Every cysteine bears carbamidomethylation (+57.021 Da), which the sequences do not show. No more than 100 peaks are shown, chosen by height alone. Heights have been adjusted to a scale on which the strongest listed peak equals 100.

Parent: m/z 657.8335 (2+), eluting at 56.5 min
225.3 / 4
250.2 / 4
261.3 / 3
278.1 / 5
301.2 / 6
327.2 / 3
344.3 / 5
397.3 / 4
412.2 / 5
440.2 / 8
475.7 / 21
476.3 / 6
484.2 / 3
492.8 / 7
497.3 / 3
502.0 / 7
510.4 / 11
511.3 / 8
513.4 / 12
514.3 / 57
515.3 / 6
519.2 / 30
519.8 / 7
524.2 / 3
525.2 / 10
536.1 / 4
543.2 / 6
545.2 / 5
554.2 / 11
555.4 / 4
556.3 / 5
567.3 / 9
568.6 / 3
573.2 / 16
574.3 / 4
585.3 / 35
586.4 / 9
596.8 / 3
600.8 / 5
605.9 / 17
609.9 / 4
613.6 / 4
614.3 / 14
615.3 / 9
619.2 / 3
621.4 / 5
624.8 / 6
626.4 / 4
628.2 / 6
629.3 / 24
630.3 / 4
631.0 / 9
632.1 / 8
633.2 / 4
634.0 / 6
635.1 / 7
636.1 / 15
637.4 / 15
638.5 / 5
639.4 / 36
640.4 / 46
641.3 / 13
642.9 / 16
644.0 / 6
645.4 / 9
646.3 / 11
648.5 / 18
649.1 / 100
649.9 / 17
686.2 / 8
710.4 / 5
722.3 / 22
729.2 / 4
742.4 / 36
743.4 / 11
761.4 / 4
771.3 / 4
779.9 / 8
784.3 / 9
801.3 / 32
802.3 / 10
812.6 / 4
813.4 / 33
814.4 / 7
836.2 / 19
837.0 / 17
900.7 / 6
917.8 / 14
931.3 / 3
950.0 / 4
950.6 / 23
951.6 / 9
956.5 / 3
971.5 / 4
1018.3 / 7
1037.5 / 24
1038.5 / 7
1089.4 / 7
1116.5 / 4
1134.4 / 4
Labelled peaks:
649.1,p-H2O²⁺
514.3,y4
742.4,y6
813.4,y7
801.3,b7
519.2,y9²⁺
1037.5,y9
629.3,y5
950.6,y8
475.7,y8²⁺
573.2,b5
510.4,y9-H2O²⁺
743.4,y6+i
802.3,b7+i
784.3,b7-NH3
951.6,y8+i
440.2,y3-NH3
686.2,b6
814.4,y7+i
1038.5,y9+i
515.3,y4+i
278.1,b2
545.2,a5
600.8,y10²⁺
971.5,b9
574.3,b5+i
1116.5,b10-H2O
630.3,y5+i
1134.4,b10
484.2,b4-H2O
497.3,y4-NH3
Peptide: NYSHALDGLYR(+6.02), firm
Chemical formula: C52[13C]6H85N17O18
Calculated monoisotopic mass: 1313.6460 Da
Error: +4.9 ppm
Intensity explained: 45%
Protein match: Mitochondrial dicarboxylate carrier (Slc25a10, Q9QZD8)
Protein's organism: Mus musculus
Residues the ladder does not order: G8-L9

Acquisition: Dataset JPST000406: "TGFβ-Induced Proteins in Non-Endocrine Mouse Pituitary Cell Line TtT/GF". The sample is from Mus musculus. Conditions of this sample: strain: TtT/GF; material: cultured cells; silac mix: vehicle (light) and SB431542 TGFβ receptor I inhibitor (heavy); fraction: fraction 13. Digestion protease: trypsin. These spectra were measured on LTQ Orbitrap. Fragment tolerance: 0.5 m/z.